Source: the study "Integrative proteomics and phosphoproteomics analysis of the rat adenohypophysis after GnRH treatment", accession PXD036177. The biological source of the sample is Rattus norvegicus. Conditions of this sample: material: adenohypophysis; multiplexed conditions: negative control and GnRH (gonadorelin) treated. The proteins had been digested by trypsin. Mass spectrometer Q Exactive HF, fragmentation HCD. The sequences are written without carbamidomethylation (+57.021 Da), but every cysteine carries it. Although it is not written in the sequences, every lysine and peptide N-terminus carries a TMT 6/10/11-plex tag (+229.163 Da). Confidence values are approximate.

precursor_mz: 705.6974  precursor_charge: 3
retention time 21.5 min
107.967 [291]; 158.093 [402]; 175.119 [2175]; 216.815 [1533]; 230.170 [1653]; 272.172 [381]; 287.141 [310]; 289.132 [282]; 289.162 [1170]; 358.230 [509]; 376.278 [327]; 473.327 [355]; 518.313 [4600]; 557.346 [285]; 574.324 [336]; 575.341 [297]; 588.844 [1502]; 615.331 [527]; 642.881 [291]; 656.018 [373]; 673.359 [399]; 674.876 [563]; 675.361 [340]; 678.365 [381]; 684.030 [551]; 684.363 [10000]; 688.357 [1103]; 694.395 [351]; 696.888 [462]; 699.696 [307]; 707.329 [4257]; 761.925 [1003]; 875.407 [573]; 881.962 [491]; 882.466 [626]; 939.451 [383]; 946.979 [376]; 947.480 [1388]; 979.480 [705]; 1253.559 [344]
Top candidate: QQEGFKPNYM[+15.9949]ENR
Confidence in the match: 99%
Other contenders: nothing close
Monoisotopic mass: 2114.0621 Da
Bond coverage: 6 of 12
Measured neutral mass: 2114.070 Da
Residues the ladder does not order: Q2-E3, G4-K6, P7-N8, Y9-E11
Fragment ions:
mz,ion
684.36,precursor-CH4SO+++
175.12,y1
230.17,intact tag
588.84,b6++
289.16,y2
875.41,y7-CH4SO
615.33,b3
358.23,b1
158.09,y1-NH3
694.40,b8++
699.70,precursor-H2O+++